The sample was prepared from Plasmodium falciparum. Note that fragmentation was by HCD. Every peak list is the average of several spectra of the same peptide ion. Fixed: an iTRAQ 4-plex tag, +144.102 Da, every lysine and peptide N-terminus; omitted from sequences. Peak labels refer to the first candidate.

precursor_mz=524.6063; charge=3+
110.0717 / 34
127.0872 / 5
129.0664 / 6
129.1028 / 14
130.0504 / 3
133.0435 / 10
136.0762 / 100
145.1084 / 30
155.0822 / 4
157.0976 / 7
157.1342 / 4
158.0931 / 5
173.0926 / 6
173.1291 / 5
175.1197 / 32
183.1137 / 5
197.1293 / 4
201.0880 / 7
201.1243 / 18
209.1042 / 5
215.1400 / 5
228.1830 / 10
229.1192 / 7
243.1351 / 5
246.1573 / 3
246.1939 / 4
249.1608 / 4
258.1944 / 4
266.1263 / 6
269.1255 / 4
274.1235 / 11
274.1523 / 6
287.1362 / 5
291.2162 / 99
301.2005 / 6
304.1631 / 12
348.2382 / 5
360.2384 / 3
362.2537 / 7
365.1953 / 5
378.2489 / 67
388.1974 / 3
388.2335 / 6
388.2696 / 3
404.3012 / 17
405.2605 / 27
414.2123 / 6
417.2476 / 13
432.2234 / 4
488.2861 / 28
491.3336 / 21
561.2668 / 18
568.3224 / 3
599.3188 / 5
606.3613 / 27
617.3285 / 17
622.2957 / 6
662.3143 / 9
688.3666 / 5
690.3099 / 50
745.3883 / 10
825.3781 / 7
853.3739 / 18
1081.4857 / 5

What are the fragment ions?
291.2162 [y1 +K]; 378.2489 [y2 +S]; 491.3336 [y3 +I]; 606.3613 [y4 +D]; 274.1523 [b1 +E]; 432.2234 [b3 +GT]; 561.2668 [b4 +E]; 690.3099 [b5 +E]; 853.3739 [b6 +Y]; 1081.4857 [b8 +LD]; 360.2384 [y2-H2O]; 414.2123 [b3-H2O]; 246.1573 [a1]; 662.3143 [a5]; 825.3781 [a6]; 173.1291 [int(IS-CO)]; 183.1137 [int(IS-H2O)]; 201.1243 [int(IS)]; 229.1192 [int(LD)]; 136.0762 [imm(Y)]; 145.1084 [tag ion]

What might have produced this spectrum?
EGTEEYLDISK (very strong)